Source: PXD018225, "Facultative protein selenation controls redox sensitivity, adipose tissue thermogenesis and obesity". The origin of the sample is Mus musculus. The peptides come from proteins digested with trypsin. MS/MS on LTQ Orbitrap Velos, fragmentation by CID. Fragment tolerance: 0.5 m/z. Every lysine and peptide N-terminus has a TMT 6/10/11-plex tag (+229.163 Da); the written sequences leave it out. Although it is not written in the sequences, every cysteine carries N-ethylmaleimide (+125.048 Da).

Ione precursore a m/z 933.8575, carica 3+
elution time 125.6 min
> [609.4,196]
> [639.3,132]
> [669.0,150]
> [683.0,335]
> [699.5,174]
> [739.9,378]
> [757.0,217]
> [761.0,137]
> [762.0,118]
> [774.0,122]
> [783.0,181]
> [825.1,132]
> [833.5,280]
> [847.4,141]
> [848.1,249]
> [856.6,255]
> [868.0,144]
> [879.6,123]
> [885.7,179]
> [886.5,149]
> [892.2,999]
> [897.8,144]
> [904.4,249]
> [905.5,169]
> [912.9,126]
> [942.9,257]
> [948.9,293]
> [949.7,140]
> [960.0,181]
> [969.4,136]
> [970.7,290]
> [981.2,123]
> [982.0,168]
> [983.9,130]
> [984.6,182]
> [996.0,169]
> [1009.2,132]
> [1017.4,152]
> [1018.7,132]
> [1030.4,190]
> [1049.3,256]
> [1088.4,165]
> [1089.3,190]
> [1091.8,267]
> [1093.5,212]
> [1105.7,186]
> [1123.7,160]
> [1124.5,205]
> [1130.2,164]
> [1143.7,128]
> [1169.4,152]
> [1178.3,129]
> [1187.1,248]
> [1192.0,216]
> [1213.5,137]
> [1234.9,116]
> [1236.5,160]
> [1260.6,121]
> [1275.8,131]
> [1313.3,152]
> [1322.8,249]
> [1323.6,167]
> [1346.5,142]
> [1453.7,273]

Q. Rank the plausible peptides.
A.
1) VSKPFEAFLSFALANTQDTVR | 0.99

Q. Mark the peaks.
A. [(833.5, "y7"), (904.4, "y8"), (1017.4, "y9"), (1322.8, "y12"), (1236.5, "y20++"), (683.0, "b8++"), (739.9, "b9++"), (856.6, "b11++"), (948.9, "b13++"), (1091.8, "b16++"), (1213.5, "b18++"), (1313.3, "b20++"), (609.4, "b7++ or y11-H2O++"), (783.0, "b10++ or y14-H2O++"), (892.2, "y16++ or b12++"), (905.5, "y8 isotope"), (1323.6, "y12 isotope")]

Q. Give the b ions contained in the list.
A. b8, b9, b11, b13, b16, b18 and b20.

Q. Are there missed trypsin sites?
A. No.

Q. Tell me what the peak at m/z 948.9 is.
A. That peak, m/z 948.9, is b13++: the first 13 residues (VSKPFEAFLSFAL), charge 2+.